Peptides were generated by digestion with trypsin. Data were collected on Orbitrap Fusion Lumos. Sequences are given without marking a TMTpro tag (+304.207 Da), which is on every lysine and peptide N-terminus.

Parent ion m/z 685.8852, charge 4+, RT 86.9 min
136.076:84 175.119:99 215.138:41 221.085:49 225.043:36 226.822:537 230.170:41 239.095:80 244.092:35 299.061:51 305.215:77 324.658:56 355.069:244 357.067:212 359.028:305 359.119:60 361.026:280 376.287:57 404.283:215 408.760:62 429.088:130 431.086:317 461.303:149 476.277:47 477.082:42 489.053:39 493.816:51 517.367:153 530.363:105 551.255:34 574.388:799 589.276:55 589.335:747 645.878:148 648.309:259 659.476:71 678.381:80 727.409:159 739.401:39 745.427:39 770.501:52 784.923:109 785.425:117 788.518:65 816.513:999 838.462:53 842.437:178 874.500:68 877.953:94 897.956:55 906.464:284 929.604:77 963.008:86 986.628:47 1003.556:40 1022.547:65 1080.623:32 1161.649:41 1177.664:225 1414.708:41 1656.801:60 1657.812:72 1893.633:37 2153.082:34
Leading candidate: VLGLELGADDYLPKPFNDR
ID confidence: high, 99%
Formula: C113[13C]14H200N26[15N]4O36
Calculated mass: 2739.5093 Da
Matched intensity: 61%
Cleavages seen: 14 of 18
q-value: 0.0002
Observed mass: 2739.512 Da
Peak labels:
| m/z | ion |
|---|---|
| 136.076 | imm Y |
| 175.119 | y(1) |
| 244.092 | internal GAD |
| 305.215 | whole tag |
| 324.658 | y(5)^2+ |
| 359.119 | internal GADD |
| 376.287 | a(1) |
| 404.283 | b(1) |
| 517.367 | b(2) |
| 530.363 | internal PK |
| 551.255 | y(4) |
| 574.388 | b(3) |
| 589.335 | y(7)^2+ |
| 645.878 | y(8)^2+ |
| 648.309 | y(5) |
| 727.409 | y(9)^2+ |
| 784.923 | y(10)^2+ |
| 785.425 | y(10)^2+ 13C |
| 788.518 | a(5) |
| 816.513 | b(5) |
| 842.437 | y(11)^2+ |
| 877.953 | y(12)^2+ |
| 897.956 | y(13)-NH3^2+ |
| 906.464 | y(13)^2+ |
| 929.604 | b(6) |
| 963.008 | y(14)^2+ |
| 986.628 | b(7) |
| 1003.556 | internal PKPFND |
| 1177.664 | y(7) |